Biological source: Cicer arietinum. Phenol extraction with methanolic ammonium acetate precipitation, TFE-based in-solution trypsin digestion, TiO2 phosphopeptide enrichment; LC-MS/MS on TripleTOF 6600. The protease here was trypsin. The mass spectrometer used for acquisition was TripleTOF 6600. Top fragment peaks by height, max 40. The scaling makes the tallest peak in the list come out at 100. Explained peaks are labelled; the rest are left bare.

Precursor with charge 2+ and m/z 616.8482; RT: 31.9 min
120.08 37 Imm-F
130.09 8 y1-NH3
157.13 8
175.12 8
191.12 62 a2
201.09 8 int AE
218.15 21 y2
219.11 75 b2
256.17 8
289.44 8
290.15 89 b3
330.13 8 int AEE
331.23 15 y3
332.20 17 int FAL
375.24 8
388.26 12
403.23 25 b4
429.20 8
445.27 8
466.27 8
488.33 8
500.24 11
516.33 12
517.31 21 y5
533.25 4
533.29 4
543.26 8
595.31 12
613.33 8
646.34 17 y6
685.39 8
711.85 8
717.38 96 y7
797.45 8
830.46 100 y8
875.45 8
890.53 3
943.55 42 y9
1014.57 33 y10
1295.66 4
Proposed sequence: AFALLAEEGIAK
ID confidence: confident, 99%
Other candidates: n/a
Elemental formula: C57H93N13O17 | Share of listed intensity explained: 78% | From protein: Alanine--tRNA ligase (LOC101504191, A0A1S2YJI8) | Location: 766-777 | Organism: Cicer arietinum